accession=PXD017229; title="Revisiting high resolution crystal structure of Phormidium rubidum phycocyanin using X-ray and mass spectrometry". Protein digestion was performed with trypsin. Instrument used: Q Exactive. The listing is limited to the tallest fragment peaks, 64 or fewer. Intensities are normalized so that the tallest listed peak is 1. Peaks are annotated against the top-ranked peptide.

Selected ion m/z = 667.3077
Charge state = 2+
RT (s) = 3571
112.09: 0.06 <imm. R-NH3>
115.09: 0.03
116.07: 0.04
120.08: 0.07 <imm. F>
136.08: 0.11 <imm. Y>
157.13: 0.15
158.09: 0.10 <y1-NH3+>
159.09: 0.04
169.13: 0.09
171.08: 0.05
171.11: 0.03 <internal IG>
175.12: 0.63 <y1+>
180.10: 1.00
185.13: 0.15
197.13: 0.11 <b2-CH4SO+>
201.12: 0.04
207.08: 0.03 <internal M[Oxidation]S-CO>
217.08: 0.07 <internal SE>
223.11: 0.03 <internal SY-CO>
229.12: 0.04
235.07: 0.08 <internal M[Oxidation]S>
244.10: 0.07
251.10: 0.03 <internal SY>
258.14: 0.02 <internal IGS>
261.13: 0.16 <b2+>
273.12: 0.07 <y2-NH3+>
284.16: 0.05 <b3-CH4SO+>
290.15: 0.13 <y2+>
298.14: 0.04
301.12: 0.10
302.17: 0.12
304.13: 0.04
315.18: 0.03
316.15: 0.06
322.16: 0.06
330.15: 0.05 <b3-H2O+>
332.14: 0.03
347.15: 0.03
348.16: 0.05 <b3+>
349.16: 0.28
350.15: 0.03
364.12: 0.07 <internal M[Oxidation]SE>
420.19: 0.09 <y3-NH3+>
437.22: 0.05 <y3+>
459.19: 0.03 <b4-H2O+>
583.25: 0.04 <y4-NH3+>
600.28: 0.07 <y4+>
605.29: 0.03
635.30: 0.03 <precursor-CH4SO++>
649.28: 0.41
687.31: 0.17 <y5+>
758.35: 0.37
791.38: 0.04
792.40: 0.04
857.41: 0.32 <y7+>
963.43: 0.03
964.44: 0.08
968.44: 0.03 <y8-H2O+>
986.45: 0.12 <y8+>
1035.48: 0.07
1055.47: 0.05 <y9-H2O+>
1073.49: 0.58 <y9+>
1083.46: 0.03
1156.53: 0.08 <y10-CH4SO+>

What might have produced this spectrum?
LM[Oxidation]SEIGSYFDR (near certain)

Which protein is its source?
Phycocyanin, beta subunit (Osc7112_2009, K9VE97, Phormidium nigroviride), residues 156 to 166.

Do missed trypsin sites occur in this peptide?
No missed cleavages.

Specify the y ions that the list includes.
y1, y2, y3, y4, y5, y7, y8 and y9.